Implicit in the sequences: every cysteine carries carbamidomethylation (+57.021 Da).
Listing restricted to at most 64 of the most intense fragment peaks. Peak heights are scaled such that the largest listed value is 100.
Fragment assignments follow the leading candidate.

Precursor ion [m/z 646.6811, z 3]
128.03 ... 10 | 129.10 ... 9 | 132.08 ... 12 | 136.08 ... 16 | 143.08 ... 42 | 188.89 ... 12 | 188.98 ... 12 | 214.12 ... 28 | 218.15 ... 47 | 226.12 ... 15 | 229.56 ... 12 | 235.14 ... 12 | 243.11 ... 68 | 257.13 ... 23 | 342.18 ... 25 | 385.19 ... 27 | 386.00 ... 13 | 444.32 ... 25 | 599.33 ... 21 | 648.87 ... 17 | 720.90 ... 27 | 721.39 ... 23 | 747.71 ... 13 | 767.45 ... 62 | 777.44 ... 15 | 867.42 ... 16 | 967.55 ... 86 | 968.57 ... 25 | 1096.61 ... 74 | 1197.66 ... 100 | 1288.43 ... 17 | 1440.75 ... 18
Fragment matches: 218.15 is y(2); 444.32 is y(4); 767.45 is y(7); 967.55 is y(9); 1096.61 is y(10); 1197.66 is y(11); 599.33 is y(11)²⁺; 648.87 is y(12)²⁺; 1440.75 is y(14); 720.90 is y(14)²⁺; 777.44 is y(15)²⁺; 143.08 is b(1); 257.13 is b(2); 385.19 is b(3); 129.10 is y(1)-H2O; 243.11 is int. NQ
Likeliest peptide: [+43.0058]-VNQIGSVTESIDAHLLAK
Estimated confidence: 75%

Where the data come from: Species in the dataset: Spodoptera frugiperda and Trichoplusia ni. Conditions of this sample: strain: High Five; material: cells; extract: tryptic peptides, high pH reversed-phase prefractionated; method: MaxQuant Andromeda peak list, HCD FTMS. Proteins were subjected to digestion with trypsin. The peak lists were processed by MaxQuant, which moves fragments of known charge to their 1+ m/z.